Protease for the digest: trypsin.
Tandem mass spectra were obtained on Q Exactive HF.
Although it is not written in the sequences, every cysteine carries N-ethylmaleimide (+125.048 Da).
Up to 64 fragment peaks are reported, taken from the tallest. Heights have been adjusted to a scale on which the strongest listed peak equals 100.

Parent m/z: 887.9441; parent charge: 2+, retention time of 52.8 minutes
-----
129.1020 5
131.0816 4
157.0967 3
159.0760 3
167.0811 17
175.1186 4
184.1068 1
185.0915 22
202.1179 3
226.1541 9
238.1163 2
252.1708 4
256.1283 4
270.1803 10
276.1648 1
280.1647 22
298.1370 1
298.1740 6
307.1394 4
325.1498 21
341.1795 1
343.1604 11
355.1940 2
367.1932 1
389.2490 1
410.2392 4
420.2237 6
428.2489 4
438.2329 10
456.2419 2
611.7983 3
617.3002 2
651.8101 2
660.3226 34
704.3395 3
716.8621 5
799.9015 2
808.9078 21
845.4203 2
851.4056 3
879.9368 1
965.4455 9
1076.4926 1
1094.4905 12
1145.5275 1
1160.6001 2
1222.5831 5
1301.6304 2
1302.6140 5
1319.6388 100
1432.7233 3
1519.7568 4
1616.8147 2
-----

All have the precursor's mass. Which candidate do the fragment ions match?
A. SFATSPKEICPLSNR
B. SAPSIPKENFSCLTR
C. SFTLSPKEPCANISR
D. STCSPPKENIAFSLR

(B)

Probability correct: 99%
Peak assignments:
  131.08 a2
  157.10 internal-PS-CO
  159.08 b2
  167.08 internal-PS-H2O
  175.12 y1
  185.09 internal-PS
  226.15 internal-PK
  238.12 b3-H2O
  256.13 b3
  276.16 y2
  280.16 internal-PSI-H2O
  298.17 internal-PSI
  325.15 b4-H2O
  343.16 b4
  355.19 internal-PKE
  389.25 y3
  428.25 a5
  438.23 b5-H2O
  456.24 b5
  611.80 y9^2
  617.30 y4
  651.81 y10-NH3^2
  660.32 y10^2
  704.34 y5
  716.86 y11^2
  799.90 y13-H2O^2
  808.91 y13^2
  851.41 y6
  965.45 y7
  1094.49 y8
  1222.58 y9
  1301.63 y10-H2O
  1302.61 y10-NH3
  1319.64 y10
  1432.72 y11
  1519.76 y12
  1616.81 y13